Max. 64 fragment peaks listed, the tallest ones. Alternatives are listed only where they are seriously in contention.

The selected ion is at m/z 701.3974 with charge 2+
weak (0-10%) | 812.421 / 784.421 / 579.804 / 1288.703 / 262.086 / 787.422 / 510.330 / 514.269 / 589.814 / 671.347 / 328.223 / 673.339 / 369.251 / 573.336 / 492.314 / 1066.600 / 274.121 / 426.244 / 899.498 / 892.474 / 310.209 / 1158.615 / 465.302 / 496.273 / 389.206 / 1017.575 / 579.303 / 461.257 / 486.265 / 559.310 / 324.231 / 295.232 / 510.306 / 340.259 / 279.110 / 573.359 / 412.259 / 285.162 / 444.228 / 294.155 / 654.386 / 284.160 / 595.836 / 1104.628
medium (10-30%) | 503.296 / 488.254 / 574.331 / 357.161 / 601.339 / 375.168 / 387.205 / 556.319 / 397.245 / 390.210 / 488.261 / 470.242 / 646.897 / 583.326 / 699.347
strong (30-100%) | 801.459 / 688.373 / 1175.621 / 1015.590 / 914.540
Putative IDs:
1. ILC(cam)TLINALQSR [almost certain]
Modified residues: carbamidomethylation on C3; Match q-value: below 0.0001; From protein: Acetyl-CoA acetyltransferase (CCNA_00938, A0A0H3C4Z7); Protein positions: 360-371; Precursor neutral mass: 1400.780 Da; Order taken from the database: Q10-R12
Peak identities: 801.459 y7, 688.373 y6, 1175.621 y10, 1015.590 y9, 914.540 y8, 503.296 y4, 488.254 b4, 574.331 y5, 357.161 internal LC(cam)T-H2O, 601.339 b5, 375.168 internal LC(cam)T, 387.205 b3, 556.319 y5-H2O, 390.210 y3, 470.242 b4-H2O, 583.326 b5-H2O, 579.804 y10-NH3 2+, 1288.703 y11, 262.086 internal C(cam)T, 671.347 y6-NH3, 328.223 internal TLI, 274.121 internal LC(cam), 899.498 b8, 579.303 y10-H2O 2+, 486.265 y4-NH3, 412.259 internal LINA

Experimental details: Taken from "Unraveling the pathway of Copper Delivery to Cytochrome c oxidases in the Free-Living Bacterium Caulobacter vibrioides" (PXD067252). Organism: Caulobacter vibrioides NA1000. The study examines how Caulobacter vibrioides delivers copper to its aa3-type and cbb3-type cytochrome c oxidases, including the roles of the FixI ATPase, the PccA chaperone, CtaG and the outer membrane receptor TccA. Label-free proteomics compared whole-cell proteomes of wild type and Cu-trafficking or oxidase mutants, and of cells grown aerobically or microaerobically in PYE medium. Protein digestion was performed with trypsin. Which instrument? timsTOF Pro.